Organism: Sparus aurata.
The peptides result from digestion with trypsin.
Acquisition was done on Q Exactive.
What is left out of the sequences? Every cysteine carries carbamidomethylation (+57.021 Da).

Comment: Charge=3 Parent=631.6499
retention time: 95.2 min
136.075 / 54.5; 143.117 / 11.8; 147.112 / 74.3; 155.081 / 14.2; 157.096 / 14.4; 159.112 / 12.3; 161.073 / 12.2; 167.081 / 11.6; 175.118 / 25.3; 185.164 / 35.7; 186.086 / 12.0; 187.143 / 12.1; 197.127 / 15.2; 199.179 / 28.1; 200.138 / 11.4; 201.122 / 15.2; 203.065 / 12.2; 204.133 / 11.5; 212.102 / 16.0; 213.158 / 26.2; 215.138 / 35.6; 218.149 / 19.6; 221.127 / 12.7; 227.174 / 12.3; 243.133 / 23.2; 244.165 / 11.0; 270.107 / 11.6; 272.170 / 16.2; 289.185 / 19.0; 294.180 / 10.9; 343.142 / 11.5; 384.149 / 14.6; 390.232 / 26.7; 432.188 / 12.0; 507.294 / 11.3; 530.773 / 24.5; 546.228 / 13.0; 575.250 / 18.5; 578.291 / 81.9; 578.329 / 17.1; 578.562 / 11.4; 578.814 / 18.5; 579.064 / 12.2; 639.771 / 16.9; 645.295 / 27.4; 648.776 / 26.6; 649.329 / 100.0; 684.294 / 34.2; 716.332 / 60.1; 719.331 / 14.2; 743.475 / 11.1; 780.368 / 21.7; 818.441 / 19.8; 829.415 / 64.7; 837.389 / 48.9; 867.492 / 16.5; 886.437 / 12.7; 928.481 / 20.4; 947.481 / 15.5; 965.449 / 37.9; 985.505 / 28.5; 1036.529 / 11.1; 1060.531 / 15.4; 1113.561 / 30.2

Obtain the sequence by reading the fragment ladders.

Precursor: m/z 631.6499; charge: 3+; neutral mass: 1891.928 Da.

y ions: C-terminus first, starting mass water plus a proton (19.018):
y1 147.112: +128.094 = K
y2 218.149: +71.037 = A
y3 289.185: +71.036 = A
y4 390.232: +101.047 = T
y6 578.291: +188.059 = a gap, perhaps G + M
y7 649.329: +71.038 = A
y8 780.368: +131.039 = M
y9 837.389: +57.021 = G
y ion 965.449: +128.060 = a gap, perhaps Q, or A + G
What remains between the final y ion and the whole peptide (MH+)? 927.49 = a gap, left open

b fragments, read from the N-terminus, starting with one proton (1.007):
b ion 546.228: +545.221 = a gap, left open
b ion 645.295: +99.067 = V
b ion 716.332: +71.037 = A
b ion 829.415: +113.083 = L/I
b ion 928.481: +99.066 = V
b ion 985.505: +57.024 = G
b ion 1113.561: +128.056 = a gap, perhaps Q, or A + G

Between the cleavages of b 985.505 and y 837.389, by the precursor mass: 71.05 = A

Together the steps give <gap 545.221>VALVGAGMA<gap 188.059>TAAK, with each open stretch written as its mass. Mass does not tell L from I, so L stands for either.

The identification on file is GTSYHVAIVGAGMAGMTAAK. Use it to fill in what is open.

545.221: GTSYH, 545.223 by calculation
188.059: GM, 188.062 by calculation
The peptide's calculated mass is 1891.928 Da.

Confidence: near certain, 99%
Fragment matches: 136.075 [Imm-Y] | 147.112 [y1] | 157.096 [internal VG] | 185.164 [internal IV-CO] | 186.086 [internal GAG] | 200.138 [y2-H2O] | 201.122 [y2-NH3] | 213.158 [internal IV] | 218.149 [y2] | 289.185 [y3] | 390.232 [y4] | 546.228 [b5] | 578.291 [y6] | 645.295 [b6] | 649.329 [y7] | 716.332 [b7] | 780.368 [y8] | 829.415 [b8] | 837.389 [y9] | 928.481 [b9] | 965.449 [y11] | 985.505 [b10] | 1113.561 [b12]